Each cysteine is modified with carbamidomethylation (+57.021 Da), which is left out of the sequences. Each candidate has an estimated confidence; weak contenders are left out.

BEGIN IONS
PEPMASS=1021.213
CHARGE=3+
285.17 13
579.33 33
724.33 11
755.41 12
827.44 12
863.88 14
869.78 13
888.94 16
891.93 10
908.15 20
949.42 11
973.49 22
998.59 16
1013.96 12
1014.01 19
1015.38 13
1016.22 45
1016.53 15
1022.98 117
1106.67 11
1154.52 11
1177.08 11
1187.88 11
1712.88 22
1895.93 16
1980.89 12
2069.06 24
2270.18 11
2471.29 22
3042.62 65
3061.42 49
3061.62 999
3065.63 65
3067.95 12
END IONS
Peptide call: ELVLHYQHASLVQHNDALTVTLAHPVR
How sure: weak, 60%
Other possibilities: none of these [weak, 40%]
Assigned peaks:
3061.62  precursor
579.33  y5
2069.06  b18
755.41  b6
827.44  y15-H2O(2+)
1106.67  y10
1177.08  b21-NH3(2+)

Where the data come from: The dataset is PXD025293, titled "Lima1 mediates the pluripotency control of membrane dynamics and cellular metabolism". organism=Mus musculus. Recorded for this sample: treatment: proximity-dependent biotinylation of Lima1 interactors; extract: anti-biotin antibody enrichment of biotinylated peptides. Protease for the digest: trypsin. Data acquired on timsTOF Pro. Fragment m/z values are singly charged equivalents where a charge could be assigned, and as recorded otherwise.